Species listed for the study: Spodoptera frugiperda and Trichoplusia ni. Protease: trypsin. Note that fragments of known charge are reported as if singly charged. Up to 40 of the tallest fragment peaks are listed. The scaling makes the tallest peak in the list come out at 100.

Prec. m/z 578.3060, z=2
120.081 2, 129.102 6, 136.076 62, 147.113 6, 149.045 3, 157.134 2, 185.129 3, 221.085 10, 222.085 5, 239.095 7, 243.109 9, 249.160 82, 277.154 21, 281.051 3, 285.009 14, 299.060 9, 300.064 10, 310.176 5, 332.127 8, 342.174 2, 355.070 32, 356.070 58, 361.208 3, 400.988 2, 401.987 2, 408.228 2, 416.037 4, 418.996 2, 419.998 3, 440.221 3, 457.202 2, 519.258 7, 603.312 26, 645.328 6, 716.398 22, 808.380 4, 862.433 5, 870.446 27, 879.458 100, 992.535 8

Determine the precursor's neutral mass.
Take the m/z, subtract 1.00728, multiply what remains by 2, and you get 1154.597 Da.

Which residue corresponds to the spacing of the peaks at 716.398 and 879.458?
The gap comes to 163.060. The residue that fits is tyrosine (Y), residue mass 163.063.

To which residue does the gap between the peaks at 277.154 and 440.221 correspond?
Difference 163.067, in line with tyrosine (Y) (residue mass 163.063).

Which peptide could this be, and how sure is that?
YIYINQVDK
P(correct): 99%

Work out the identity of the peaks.
129.10 → y1-18
136.08 → imm Y
147.11 → y1
243.11 → internal NQ
249.16 → a2
277.15 → b2
361.21 → y3
440.22 → b3
457.20 → internal NQVD
519.26 → internal YINQ
603.31 → y5
716.40 → y6
862.43 → y7-17
879.46 → y7
992.54 → y8

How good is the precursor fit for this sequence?
The deviation from the calculated m/z of 578.3059 is +0.2 ppm.

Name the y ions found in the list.
y1, y3, y5, y6, y7 and y8.